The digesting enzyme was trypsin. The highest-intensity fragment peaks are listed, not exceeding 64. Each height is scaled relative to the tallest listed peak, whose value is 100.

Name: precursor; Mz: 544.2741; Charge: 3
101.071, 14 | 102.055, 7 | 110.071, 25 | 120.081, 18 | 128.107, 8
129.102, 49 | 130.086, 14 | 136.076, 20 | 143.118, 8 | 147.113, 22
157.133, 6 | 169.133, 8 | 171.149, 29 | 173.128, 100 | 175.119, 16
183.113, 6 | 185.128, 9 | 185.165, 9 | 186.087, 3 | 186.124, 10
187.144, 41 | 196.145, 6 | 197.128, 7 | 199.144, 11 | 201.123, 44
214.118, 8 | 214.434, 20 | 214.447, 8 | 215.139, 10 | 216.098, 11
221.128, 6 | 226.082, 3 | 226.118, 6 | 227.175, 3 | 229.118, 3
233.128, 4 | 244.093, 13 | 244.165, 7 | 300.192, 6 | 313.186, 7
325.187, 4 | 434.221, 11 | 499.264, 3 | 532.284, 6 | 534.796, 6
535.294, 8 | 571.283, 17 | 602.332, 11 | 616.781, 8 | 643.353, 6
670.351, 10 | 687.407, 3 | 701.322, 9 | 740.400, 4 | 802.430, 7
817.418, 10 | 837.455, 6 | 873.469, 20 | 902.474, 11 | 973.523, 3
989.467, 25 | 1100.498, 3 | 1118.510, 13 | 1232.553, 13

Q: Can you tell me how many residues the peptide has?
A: 15 residues in total.

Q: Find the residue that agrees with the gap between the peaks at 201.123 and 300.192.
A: The match is valine (V): gap 99.069, residue mass 99.068.

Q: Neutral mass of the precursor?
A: (m/z − 1.00728) × 3 = 1629.800 Da.

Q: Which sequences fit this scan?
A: TVVVNEGDFVHTGEK [confident, 99%]

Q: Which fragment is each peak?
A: 147.11 (y1) | 434.22 (y4) | 571.28 (y5) | 670.35 (y6) | 817.42 (y7) | 989.47 (y9) | 1118.51 (y10) | 1232.55 (y11) | 616.78 (y11++) | 201.12 (b2) | 300.19 (b3) | 129.10 (y1-H2O) | 130.09 (y1-NH3) | 1100.50 (y10-H2O) | 183.11 (b2-H2O) | 173.13 (a2) | 171.15 (int. VV-CO) | 186.12 (int. VN-CO) | 199.14 (int. VV) | 214.12 (int. VN) | 216.10 (int. NE-CO) | 226.08 (int. NE-H2O) | 244.09 (int. NE) | 313.19 (int. VVN) | 102.06 (imm(E)) | 110.07 (imm(H)) | 120.08 (imm(F))